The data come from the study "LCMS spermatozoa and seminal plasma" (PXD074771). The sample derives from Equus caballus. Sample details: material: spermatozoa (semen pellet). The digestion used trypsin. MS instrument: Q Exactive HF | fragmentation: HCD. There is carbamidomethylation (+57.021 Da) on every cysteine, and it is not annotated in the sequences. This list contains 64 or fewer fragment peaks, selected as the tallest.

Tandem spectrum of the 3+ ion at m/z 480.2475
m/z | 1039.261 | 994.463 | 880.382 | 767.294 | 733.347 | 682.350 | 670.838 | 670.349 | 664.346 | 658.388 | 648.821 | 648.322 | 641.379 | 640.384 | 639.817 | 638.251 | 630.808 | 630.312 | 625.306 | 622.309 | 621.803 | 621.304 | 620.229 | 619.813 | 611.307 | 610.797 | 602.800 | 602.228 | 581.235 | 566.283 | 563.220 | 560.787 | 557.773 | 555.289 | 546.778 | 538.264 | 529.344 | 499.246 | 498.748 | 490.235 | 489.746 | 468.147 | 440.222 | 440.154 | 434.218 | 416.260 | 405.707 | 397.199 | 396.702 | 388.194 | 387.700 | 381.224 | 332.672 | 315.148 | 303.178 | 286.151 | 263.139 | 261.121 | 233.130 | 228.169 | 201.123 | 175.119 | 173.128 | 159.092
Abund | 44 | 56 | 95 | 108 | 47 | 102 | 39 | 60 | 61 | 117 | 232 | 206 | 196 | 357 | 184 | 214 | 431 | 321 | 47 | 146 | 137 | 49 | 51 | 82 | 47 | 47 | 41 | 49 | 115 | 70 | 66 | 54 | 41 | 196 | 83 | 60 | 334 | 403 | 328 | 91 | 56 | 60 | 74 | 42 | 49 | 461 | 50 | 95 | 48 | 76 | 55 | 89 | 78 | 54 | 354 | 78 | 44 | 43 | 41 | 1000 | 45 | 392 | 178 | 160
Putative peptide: VTEIWQELLQR with an aluminium ion in place of three protons (+23.958 Da) (unlocalised), 90%
Source protein: Superoxide dismutase [Cu-Zn] (SOD3, A0A9L0SUY6); Position in protein: 94-104; Organism: Equus caballus; Observed mass: 1437.721 Da
Matched peaks: 175.119 = y1 | 303.178 = y2 | 416.260 = y3 | 529.344 = y4 | 682.350 = y5 | 405.707 = y6^2+ | 498.748 = y7^2+ | 555.289 = y8^2+ | 619.813 = y9^2+ | 201.123 = b2 | 286.151 = y2-NH3 | 664.346 = y5-H2O | 332.672 = y5-H2O^2+ | 396.702 = y6-H2O^2+ | 397.199 = y6-NH3^2+ | 489.746 = y7-H2O^2+ | 490.235 = y7-NH3^2+ | 546.778 = y8-NH3^2+ | 610.797 = y9-H2O^2+ | 611.307 = y9-NH3^2+ | 173.128 = a2 | 468.147 = internal WQE[Cation:Al] | 581.235 = internal IWQE[Cation:Al] | 159.092 = imm. W | 499.246 = y7^2+ isotope